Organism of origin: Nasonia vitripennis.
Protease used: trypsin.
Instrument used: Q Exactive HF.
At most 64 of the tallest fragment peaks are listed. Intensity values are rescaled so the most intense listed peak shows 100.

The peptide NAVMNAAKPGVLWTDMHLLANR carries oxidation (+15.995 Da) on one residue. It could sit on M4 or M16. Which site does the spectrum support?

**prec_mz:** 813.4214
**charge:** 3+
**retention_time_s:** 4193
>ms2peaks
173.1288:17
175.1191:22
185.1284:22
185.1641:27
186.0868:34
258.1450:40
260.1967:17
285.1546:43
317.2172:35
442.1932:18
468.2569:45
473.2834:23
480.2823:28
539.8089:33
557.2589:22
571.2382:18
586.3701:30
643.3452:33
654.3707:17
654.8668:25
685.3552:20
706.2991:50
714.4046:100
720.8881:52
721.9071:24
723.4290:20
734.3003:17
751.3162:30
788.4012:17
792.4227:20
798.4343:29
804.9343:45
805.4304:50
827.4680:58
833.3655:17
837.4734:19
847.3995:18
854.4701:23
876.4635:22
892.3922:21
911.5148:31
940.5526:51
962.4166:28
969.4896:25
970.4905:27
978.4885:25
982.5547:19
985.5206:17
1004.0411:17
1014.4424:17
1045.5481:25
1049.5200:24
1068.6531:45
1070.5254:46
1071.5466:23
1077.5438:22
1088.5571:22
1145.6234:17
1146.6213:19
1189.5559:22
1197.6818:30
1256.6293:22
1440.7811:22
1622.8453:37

The modification is located at M4, i.e. NAVM[Oxidation]NAAKPGVLWTDMHLLANR. A fit to b10 at 970.4905, y9 at 1070.5254 and y14 at 1622.8453 is obtained with M4 and not with M16.

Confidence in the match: 99%
Fragment annotation:
| m/z | ion |
|---|---|
| 1070.5254 | y9 |
| 285.1546 | b3 |
| 1622.8453 | y14 |
| 186.0868 | b2 |
| 586.3701 | y5 |
| 970.4905 | b10 |
| 969.4896 | y8 |
| 1045.5481 | y19-CH4SO(2+) |
| 854.4701 | y7 |
| 473.2834 | y4 |
| 1256.6293 | y10 |
| 1077.5438 | y19(2+) |
| 175.1191 | y1 |
| 723.4290 | y6 |
| 685.3552 | y11(2+) |
| 1004.0411 | y18(2+) |